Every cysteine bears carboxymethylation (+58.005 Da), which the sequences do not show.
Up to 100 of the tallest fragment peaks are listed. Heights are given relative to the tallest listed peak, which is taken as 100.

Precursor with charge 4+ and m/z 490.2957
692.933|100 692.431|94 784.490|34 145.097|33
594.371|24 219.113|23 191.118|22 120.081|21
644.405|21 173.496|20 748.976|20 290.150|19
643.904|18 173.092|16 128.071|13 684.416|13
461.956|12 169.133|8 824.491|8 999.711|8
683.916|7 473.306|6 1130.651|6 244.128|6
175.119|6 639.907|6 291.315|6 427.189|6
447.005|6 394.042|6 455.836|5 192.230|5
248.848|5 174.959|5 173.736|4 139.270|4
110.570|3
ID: TAAFALPVLERLIYKPR
Match confidence: firm
PTMs: none
Formula: C93H152N24O22
Calculated monoisotopic mass: 1957.1513 Da
Matched intensity: 78%
Backbone bonds with an ion: 9 of 16
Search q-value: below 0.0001
From protein: Probable ATP-dependent RNA helicase DDX27 (DDX27, Q96GQ7)
Taxon: Homo sapiens
Precursor neutral mass: 1957.154 Da
Order not shown by the fragments: T1-A2, L9-E10, R11-P16
Interpreted peaks:
ion	m/z
y1	175.119
y7++	473.306
y9++	594.371
y10++	643.904
y11++	692.431
y11+++	461.956
y12++	748.976
y13++	784.490
b2	173.092
b3	244.128
y11-NH3++	683.916
a2	145.097
internal AF-CO	191.118
internal AF	219.113
internal AAF	290.150
imm(F)	120.081
y10++ M+1	644.405
y11++ M+1	692.933

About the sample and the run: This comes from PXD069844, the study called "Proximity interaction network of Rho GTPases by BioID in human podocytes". The sample material stems from Homo sapiens. Experimental condition: material: immortalized podocytes, streptavidin pulldown. The protease used was trypsin. Analysis was carried out on Orbitrap Fusion.